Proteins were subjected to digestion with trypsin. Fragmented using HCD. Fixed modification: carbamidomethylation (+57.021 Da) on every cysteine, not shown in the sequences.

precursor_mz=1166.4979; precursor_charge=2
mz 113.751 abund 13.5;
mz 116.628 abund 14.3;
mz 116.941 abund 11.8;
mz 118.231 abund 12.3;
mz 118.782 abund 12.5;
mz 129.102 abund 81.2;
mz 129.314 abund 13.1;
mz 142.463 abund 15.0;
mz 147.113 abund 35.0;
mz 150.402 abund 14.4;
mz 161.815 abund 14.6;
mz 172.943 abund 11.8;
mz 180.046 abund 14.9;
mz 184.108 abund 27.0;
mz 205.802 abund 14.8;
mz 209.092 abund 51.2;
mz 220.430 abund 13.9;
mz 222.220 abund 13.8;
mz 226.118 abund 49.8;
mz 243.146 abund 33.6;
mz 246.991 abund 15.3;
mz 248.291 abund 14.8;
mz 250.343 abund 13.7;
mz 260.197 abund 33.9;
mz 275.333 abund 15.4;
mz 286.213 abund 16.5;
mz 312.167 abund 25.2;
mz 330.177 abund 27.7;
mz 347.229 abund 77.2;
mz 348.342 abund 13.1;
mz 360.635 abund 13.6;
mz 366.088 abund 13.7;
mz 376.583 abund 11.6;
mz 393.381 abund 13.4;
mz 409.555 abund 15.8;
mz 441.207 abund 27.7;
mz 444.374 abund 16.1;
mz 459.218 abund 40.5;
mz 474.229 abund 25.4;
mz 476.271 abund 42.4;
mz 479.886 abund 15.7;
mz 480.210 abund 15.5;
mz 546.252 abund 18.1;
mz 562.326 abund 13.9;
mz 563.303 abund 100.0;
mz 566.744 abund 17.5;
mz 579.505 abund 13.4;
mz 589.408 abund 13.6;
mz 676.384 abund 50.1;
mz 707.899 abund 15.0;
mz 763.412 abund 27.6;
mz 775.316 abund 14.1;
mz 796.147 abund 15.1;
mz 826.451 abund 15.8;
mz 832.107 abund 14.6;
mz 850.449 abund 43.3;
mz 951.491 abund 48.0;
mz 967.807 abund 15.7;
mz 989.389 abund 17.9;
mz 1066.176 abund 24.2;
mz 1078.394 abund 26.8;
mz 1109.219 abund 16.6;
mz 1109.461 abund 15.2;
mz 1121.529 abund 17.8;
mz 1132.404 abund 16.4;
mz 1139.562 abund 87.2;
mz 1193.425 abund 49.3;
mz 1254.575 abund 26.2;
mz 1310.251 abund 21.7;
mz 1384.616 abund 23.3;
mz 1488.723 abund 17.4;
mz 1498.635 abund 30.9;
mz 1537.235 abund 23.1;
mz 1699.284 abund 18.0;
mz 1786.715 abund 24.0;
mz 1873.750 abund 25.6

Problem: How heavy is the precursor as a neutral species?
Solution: The neutral mass is 2330.981 Da, from (m/z − 1.00728) × 2.

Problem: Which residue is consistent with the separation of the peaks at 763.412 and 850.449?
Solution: The residue mass of serine (S) is 87.032, which matches the gap of 87.037.

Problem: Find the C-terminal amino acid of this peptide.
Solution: K, lysine.

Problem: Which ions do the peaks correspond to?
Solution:
147.113,y1
260.197,y2
347.229,y3
476.271,y4
563.303,y5
676.384,y6
763.412,y7
850.449,y8
951.491,y9
1139.562,y11
1254.575,y12
1498.635,y14
1786.715,y16
1873.750,y17
1109.461,y20(2+)
243.146,b2
330.177,b3
459.218,b4
546.252,b5
1078.394,b9
1193.425,b10
129.102,y1-18
1121.529,y11-18
226.118,b2-17
312.167,b3-18
441.207,b4-18

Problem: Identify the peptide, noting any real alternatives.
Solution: NKSESQCDEDGMTSSLSESLK
Probability correct: 0.99
Not ruled out: none found

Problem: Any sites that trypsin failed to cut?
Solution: Cleavage was missed after K2, for a total of 1.